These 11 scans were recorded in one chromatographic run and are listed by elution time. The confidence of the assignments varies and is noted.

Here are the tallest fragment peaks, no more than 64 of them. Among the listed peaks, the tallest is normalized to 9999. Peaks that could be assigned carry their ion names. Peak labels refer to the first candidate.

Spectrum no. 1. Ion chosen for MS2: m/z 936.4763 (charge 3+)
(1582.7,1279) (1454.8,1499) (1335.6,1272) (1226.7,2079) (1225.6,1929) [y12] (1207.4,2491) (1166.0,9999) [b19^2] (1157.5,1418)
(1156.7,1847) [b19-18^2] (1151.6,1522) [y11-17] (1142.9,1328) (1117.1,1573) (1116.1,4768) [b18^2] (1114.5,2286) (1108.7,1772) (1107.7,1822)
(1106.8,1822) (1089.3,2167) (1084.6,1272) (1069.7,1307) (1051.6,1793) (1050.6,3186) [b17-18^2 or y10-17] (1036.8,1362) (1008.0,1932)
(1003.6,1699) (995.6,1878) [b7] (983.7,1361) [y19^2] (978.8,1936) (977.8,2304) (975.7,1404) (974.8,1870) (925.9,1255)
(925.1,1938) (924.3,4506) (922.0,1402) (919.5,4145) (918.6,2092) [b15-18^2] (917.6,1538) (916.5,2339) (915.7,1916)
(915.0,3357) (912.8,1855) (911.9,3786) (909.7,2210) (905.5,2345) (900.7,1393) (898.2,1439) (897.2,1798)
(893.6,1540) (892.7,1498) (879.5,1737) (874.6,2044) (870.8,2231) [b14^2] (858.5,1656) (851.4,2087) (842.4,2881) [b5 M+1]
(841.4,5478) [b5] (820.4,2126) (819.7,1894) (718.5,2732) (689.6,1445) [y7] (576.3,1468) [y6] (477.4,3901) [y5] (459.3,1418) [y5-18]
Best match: (tmt)-VLGC(nem)NPGPM(ox)TLQGTNTYLVGTGSR at M+1
Posterior probability: 35%
Other contenders: (tmt)-VLGC(nem)NP(ox)GPMTLQGTNTYLVGTGSR at M+1 (confidence 30%); (tmt)-VLGC(nem)N(deam)PGPM(ox)TLQGTNTYLVGTGSR (confidence 10%); (tmt)-VLGC(nem)NPGP(ox)MTLQGTNTYLVGTGSR at M+1 (confidence 5%)

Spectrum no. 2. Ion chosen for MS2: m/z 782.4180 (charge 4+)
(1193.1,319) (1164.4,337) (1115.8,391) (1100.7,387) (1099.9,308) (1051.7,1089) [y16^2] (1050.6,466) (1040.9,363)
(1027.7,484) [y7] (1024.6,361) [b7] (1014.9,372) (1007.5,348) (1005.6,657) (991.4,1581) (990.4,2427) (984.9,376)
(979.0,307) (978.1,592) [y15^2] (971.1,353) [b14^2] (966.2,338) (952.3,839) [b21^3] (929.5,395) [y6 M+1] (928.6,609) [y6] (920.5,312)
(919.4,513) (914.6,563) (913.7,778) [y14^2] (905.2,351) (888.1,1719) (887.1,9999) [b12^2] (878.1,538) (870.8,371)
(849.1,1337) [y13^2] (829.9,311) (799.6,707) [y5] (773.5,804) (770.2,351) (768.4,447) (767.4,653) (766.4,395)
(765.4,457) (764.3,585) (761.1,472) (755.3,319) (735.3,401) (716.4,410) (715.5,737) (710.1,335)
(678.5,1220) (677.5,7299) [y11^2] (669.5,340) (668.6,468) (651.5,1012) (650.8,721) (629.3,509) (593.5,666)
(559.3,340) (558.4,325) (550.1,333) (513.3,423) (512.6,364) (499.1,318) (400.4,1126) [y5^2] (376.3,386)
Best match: (tmt)-ERPGLIEFEEC(nem)DPASAVEGIK(tmt)PR at M+1
Posterior probability: 99%
Other contenders: none close

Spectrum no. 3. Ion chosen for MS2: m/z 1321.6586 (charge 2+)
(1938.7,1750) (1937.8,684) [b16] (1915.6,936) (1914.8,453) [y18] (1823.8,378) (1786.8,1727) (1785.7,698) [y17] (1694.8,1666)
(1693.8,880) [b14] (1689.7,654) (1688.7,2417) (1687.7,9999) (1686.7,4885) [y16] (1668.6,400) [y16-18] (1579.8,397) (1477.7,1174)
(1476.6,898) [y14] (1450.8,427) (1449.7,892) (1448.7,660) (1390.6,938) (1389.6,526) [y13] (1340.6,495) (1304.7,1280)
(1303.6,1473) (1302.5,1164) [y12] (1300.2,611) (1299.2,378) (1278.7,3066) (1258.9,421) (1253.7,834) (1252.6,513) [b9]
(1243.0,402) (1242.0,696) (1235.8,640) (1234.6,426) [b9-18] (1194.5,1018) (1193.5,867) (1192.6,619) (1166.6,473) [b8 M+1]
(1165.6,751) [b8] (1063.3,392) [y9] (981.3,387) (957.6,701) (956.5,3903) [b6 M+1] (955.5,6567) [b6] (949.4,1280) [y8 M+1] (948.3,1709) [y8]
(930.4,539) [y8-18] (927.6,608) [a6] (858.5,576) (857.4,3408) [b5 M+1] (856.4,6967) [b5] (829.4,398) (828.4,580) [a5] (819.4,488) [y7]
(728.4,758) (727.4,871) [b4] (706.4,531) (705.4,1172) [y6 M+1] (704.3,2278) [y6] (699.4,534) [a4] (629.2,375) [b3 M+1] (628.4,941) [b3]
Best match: (tmt)-LC(nem)GVEVPLSSPAADEDAETEVR at M+1
Posterior probability: 99%
Other contenders: none close

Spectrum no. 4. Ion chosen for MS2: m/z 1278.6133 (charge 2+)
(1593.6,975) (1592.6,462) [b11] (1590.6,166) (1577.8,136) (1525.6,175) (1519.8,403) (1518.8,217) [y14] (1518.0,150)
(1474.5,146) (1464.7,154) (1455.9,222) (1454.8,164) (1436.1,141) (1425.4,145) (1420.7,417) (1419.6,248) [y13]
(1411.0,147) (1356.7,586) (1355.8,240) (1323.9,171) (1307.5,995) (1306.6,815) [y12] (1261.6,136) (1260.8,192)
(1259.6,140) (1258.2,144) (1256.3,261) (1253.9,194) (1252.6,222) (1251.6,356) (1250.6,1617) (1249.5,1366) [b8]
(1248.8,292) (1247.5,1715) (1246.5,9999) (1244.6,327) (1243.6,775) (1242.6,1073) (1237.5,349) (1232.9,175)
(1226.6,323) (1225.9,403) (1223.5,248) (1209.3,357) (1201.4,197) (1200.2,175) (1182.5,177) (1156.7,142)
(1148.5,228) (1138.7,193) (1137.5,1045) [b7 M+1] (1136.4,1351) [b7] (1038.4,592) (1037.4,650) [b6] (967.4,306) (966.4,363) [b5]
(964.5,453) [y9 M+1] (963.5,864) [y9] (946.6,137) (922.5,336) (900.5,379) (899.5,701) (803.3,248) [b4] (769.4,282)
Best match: (tmt)-DC(nem)TEYAVLPMDGATLAEVM(ox)R at M+1
Posterior probability: 90%
Other contenders: none close

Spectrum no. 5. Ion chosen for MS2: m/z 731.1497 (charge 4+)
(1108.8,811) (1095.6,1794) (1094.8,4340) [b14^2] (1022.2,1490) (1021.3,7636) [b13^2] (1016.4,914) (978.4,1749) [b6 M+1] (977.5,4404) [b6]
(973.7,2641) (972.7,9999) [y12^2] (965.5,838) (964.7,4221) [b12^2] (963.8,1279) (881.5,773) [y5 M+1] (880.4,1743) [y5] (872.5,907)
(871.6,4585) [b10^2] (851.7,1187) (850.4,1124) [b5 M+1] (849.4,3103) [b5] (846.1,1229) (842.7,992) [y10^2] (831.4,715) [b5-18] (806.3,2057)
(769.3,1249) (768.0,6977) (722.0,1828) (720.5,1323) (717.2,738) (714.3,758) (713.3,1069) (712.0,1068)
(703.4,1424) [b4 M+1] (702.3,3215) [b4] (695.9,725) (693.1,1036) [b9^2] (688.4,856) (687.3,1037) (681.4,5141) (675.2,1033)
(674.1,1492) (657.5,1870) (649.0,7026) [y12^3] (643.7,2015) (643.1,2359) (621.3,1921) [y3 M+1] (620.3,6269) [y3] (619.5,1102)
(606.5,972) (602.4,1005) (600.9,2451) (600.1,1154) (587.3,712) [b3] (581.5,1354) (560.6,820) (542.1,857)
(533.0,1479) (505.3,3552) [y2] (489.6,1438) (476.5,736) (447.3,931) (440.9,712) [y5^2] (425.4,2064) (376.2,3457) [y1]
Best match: (tmt)-EVEDFQPYFK(tmt)GEIFLDEK(tmt) at M+1
Posterior probability: 99%
Other contenders: none close

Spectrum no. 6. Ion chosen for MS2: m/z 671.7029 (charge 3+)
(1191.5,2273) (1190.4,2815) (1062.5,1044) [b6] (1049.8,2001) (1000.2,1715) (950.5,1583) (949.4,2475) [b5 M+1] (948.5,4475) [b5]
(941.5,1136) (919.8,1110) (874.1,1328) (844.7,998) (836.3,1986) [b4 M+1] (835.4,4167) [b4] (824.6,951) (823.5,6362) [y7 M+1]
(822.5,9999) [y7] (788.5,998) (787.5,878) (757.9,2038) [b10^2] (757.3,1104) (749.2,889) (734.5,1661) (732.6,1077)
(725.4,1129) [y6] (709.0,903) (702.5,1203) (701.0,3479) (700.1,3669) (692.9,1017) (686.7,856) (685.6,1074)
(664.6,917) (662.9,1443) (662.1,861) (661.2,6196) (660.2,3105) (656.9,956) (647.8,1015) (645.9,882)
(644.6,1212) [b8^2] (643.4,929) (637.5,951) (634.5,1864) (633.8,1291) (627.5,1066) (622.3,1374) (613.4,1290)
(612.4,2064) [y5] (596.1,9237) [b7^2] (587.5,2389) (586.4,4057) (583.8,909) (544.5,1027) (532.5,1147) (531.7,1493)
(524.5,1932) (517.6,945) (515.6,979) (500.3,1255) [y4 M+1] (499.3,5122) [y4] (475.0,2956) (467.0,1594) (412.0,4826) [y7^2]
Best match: (tmt)-FC(nem)TELNQPILPNIR at M+1
Posterior probability: 99%
Other contenders: none close

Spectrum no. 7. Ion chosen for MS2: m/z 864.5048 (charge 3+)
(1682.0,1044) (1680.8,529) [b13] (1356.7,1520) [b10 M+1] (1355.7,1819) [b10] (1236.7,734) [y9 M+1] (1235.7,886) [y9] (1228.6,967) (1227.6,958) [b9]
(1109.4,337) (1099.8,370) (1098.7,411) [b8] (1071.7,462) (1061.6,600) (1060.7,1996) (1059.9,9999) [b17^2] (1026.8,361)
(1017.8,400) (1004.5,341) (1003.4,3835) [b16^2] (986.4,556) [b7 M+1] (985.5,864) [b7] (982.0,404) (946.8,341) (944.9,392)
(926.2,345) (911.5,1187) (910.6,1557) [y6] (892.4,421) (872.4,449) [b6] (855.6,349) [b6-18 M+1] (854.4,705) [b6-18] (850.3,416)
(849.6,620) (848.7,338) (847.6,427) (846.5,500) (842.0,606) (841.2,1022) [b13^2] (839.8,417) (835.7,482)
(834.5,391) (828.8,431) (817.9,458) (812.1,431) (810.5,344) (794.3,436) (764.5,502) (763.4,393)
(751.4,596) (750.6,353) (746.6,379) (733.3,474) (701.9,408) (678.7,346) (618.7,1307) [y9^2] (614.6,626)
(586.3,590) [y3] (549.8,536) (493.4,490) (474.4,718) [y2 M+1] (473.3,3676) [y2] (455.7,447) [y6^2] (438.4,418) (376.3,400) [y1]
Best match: (tmt)-ITNEGQILEQPLDPNLIPK(tmt) at M+1
Posterior probability: 98%
Other contenders: none close

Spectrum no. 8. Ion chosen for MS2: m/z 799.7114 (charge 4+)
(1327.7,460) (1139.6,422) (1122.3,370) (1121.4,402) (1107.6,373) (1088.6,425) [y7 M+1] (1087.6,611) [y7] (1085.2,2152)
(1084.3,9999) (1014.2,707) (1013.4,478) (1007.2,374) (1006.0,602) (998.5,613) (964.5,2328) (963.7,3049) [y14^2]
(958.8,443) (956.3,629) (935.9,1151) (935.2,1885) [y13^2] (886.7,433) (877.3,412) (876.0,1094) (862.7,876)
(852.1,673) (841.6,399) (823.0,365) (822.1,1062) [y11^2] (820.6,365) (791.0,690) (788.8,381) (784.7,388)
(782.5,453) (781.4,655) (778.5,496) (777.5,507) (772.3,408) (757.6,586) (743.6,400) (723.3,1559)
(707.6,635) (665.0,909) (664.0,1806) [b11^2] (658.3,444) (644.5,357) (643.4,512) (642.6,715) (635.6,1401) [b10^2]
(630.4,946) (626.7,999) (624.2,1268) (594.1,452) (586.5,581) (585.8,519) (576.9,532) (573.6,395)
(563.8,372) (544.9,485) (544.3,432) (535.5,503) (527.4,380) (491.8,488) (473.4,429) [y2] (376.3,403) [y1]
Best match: (tmt)-GRAELLISTVGPEEC(nem)VVPFLTRPK(tmt) at M+1
Posterior probability: 99%
Other contenders: none close

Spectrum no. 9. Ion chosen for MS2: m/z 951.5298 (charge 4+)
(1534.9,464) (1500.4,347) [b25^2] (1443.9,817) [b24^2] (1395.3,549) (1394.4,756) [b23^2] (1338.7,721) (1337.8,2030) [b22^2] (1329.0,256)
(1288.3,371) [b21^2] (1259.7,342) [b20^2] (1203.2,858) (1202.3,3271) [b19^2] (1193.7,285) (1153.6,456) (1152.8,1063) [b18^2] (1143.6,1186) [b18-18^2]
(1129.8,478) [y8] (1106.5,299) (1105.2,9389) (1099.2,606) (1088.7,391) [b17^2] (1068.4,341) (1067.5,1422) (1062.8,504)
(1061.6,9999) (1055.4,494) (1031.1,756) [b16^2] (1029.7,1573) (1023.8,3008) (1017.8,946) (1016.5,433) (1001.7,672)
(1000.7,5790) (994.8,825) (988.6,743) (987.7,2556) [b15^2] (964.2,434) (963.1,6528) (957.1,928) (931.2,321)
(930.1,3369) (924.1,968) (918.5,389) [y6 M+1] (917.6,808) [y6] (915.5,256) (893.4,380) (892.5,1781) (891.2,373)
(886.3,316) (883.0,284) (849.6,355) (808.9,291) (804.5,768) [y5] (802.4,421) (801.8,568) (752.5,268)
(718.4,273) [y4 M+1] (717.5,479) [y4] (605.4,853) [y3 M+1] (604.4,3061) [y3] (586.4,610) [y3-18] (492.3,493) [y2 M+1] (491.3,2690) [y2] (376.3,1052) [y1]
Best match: (tmt)-ATEEPSGTGSDELIK(tmt)SDQVN(deam)GVLVLSLLDK(tmt)
Posterior probability: 85%
Other contenders: (tmt)-ATEEPSGTGSDELIK(tmt)SDQ(deam)VNGVLVLSLLDK(tmt) (confidence 10%)
The doubt is over which residue is modified.

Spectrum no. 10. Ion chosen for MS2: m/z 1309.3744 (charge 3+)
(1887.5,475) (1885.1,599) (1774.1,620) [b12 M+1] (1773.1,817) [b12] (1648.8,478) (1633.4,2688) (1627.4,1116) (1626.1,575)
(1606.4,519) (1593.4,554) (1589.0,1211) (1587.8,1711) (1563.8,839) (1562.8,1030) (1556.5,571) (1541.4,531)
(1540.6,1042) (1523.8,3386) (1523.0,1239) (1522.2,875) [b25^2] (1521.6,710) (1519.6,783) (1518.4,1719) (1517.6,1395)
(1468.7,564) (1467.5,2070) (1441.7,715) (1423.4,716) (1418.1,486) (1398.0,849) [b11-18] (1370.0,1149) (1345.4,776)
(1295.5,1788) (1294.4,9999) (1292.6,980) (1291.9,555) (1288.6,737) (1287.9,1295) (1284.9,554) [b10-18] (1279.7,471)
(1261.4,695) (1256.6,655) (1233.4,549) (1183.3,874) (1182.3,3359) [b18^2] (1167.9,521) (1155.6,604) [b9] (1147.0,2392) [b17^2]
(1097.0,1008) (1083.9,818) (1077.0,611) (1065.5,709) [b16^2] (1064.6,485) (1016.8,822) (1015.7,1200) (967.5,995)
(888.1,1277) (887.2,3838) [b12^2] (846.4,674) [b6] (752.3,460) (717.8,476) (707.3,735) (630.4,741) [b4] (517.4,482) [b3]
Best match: (tmt)-STVLSEPVLFLK(tmt)PSTAYAPEGSPVLM(ox)PAYC(nem)R at M+3
Posterior probability: 45%
Other contenders: (tmt)-STVLSEPVLFLK(tmt)PSTAYAPEGSPVLMP(ox)AYC(nem)R at M+3 (confidence 15%); (tmt)-STVLSEPVLFLK(tmt)PSTAYAP(ox)EGSPVLMPAYC(nem)R at M+3 (confidence 15%); (tmt)-STVLSEPVLFLK(tmt)PSTAYAPEGSP(ox)VLMPAYC(nem)R at M+3 (confidence 10%)
The doubt is over which residue is modified.

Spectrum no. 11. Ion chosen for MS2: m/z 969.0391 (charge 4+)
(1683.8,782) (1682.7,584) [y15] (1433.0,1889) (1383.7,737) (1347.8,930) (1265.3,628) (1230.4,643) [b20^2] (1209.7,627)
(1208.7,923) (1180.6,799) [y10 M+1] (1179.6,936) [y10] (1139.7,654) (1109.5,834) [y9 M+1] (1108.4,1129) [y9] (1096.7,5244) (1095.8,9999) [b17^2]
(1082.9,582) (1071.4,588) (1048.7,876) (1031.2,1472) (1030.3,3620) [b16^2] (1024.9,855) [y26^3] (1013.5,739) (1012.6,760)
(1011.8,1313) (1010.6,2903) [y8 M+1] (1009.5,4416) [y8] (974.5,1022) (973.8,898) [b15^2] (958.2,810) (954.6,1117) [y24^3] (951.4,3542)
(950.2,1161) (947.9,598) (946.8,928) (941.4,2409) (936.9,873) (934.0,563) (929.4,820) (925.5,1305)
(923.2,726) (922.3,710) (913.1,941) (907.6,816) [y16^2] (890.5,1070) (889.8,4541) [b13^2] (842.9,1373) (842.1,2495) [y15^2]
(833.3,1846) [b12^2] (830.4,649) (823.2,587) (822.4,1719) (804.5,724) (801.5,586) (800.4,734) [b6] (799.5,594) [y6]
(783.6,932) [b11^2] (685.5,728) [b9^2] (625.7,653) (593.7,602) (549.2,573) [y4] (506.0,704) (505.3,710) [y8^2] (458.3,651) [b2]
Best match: (tmt)-LDSPSAPDK(tmt)PVVLPAIMPGDSFAVPLHLTSWR at M+1
Posterior probability: 99%
Other contenders: none close

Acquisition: The sample was taken from Mus musculus. The study developed a mass spectrometric method to detect selenium incorporated into proteins in place of sulfur, focusing on thermogenic adipose tissue in mice. It examined facultative selenocysteine incorporation at cysteine sites such as UCP1 C253 and the effect of dietary selenium supplementation. Protein digestion was performed with trypsin. Which instrument and fragmentation? LTQ Orbitrap Velos and CID. Fragment masses are of low resolution, good to about 0.5 m/z.